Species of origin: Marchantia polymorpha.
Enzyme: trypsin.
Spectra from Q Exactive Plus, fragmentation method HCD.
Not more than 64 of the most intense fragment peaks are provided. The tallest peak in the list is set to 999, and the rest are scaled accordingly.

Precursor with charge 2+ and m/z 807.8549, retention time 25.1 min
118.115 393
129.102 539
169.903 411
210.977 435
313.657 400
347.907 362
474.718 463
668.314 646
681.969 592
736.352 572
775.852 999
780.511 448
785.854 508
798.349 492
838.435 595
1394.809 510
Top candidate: GAGGGSDM(ox)QGLGGHQGGR 60%
Precursor neutral mass: 1613.695 Da
Fragment annotation: 668.314 [y7]; 775.852 [prec-CH4SO^2]; 838.435 [y9]